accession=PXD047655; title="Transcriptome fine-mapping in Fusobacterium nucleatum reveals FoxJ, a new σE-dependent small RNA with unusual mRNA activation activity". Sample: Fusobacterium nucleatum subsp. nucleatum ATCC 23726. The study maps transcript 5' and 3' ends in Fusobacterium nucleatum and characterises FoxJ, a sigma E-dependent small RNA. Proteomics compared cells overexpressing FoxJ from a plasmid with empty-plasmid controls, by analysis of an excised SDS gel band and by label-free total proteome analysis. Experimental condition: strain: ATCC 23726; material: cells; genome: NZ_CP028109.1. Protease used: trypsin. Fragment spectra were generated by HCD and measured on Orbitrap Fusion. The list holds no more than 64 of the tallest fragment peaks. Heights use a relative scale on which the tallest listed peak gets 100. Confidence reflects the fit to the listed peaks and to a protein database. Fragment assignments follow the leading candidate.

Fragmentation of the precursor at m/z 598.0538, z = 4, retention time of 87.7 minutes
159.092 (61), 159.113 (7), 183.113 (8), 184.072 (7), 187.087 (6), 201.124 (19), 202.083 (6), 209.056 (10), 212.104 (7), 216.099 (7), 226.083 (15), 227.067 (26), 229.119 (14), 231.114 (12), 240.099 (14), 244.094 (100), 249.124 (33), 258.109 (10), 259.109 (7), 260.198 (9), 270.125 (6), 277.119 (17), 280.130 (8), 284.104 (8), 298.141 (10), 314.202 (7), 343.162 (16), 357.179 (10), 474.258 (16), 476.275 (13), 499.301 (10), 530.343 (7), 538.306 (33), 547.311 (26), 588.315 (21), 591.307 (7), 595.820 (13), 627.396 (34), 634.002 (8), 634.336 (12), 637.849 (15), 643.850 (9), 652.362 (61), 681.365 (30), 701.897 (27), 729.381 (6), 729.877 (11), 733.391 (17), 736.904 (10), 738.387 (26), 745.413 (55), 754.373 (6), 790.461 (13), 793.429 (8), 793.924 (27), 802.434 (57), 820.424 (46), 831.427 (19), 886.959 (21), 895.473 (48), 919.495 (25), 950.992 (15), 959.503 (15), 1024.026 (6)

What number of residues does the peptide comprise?
Number of residues: 19.

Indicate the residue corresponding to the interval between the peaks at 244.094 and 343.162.
The separation is 99.068, consistent with valine (V) at residue mass 99.068.

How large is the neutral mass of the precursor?
Mass (neutral) 2388.186 Da, computed as (m/z − 1.00728) × 4.

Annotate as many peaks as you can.
530.343: y4; 627.396: y5 +P; 314.202: y5 2+; 790.461: y6 +Y; 919.495: y7 +E; 538.306: y8 2+ +R; 595.820: y9 2+ +D; 652.362: y10 2+ +L; 701.897: y11 2+ +V; 745.413: y12 2+ +S; 802.434: y13 2+ +N; 895.473: y14 2+ +W; 959.503: y15 2+ +Q; 1024.026: y16 2+ +E; 244.094: b2 +DQ; 343.162: b3 +V; 643.850: y10-NH3 2+; 736.904: y12-NH3 2+; 793.429: y13-H2O 2+; 793.924: y13-NH3 2+; 886.959: y14-NH3 2+; 950.992: y15-NH3 2+; 226.083: b2-H2O; 227.067: b2-NH3; 216.099: a2; 184.072: internal-NS-H2O; 201.124: internal-VE-CO; 202.083: internal-NS; 212.104: internal-PN; 229.119: internal-VE; 240.099: internal-EQ-H2O; 258.109: internal-EQ; 357.179: internal-QVE; 159.092: immonium W

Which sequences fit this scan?
DQVEQWNSVLDREYPNLRK
Estimated probability: 99%

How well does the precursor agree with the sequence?
Calculated m/z 598.0528 implies an error of +1.6 ppm.

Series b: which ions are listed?
b2 and b3.

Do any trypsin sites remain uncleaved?
The chain stayed uncut after R12 and R18, which makes 2.